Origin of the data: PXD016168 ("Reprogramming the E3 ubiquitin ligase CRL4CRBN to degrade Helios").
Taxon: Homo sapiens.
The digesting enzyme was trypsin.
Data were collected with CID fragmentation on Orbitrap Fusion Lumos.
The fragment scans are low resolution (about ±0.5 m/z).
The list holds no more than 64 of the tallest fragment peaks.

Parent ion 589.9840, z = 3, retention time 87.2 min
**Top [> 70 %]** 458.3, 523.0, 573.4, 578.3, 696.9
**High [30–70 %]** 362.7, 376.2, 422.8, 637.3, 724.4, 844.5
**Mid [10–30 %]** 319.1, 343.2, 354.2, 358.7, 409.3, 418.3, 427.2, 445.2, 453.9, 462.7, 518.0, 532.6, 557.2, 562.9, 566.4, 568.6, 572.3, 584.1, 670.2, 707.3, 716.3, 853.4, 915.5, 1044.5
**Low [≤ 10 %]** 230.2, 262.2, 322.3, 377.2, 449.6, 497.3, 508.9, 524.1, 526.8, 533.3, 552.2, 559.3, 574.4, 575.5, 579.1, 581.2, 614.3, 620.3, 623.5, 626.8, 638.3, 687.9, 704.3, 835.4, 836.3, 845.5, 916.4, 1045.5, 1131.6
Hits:
1. (tmt)-LPFEQAESNM(ox)K(tmt) (firm)
Modifications: a TMT 6/10/11-plex tag on the N-terminus, oxidation on M10 and a TMT 6/10/11-plex tag on K11
Calculated mass: 1766.9279 Da
Precursor error: +1.3 ppm
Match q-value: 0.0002
Protein: Vacuolar protein sorting-associated protein 11 homolog (VPS11, Q9H270)
Location: 536-546
Species: Homo sapiens
Order taken from the database: P2-E4
Fragment annotation: b(7)²⁺ 523.0; b(6)²⁺ 458.3; b(10)²⁺ 696.9; y(1) 376.2; b(5)²⁺ 422.8; y(4) 724.4; y(4)²⁺ 362.7; b(5) 844.5; y(3) 637.3; b(8)²⁺ 566.4; b(6) 915.5; b(7) 1044.5; b(4) 716.3; y(5)-H2O²⁺ 418.3; b(4)²⁺ 358.7; y(4)-NH3 707.3; y(5) 853.4; y(6)-H2O²⁺ 453.9; y(6)²⁺ 462.7; y(5)²⁺ 427.2; precursor-H2O³⁺ 584.1; b(1) 343.2; y(7)-H2O²⁺ 518.0; y(3)²⁺ 319.1; b(10)-H2O²⁺ 687.9; b(6)+i 916.4; b(9)-H2O²⁺ 614.3; b(9)²⁺ 623.5; a(3) 559.3; y(7)²⁺ 526.8; b(7)+i 1045.5; b(8) 1131.6; y(5)-H2O 835.4; b(5)+i 845.5; y(2)²⁺ 262.2; y(3)-NH3 620.3; y(1)+i 377.2; y(3)+i 638.3; y(10)-H2O²⁺ 704.3